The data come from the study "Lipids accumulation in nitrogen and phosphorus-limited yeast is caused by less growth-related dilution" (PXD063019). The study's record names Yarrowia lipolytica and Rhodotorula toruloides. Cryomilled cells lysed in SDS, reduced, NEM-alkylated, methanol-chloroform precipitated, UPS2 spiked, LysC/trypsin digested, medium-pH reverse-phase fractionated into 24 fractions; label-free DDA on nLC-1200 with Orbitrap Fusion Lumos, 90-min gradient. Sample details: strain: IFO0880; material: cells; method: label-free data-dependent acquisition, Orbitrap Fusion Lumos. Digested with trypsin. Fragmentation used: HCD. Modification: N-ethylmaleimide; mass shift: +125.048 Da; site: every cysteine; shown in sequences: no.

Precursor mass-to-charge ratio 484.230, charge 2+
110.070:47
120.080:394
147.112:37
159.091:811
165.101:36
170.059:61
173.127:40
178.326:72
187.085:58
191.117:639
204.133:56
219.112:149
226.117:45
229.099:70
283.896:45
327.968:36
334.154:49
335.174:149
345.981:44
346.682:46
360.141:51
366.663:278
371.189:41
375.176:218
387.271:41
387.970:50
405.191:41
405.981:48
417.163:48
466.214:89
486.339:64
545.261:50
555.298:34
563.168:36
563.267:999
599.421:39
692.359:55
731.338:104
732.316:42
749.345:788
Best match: AFWPMMGK (firm, 99%)
Modifications: none | Molecular formula: C46H66N10O9S2 | Theoretical neutral mass: 966.4456 Da | Intensity explained: 82% | Cleavages seen: 6 of 7 | Specificity: one end was not made by the enzyme
What each peak is:
m/z 120.080: Imm-F
m/z 147.112: y1
m/z 159.091: Imm-W
m/z 191.117: a2
m/z 204.133: y2
m/z 219.112: b2
m/z 229.099: PM internal
m/z 334.154: FW internal
m/z 335.174: y3
m/z 360.141: PMM internal
m/z 366.663: y6-NH3++
m/z 375.176: y6++
m/z 405.191: b3
m/z 417.163: PMMG internal
m/z 466.214: y4
m/z 563.267: y5
m/z 732.316: y6-NH3
m/z 749.345: y6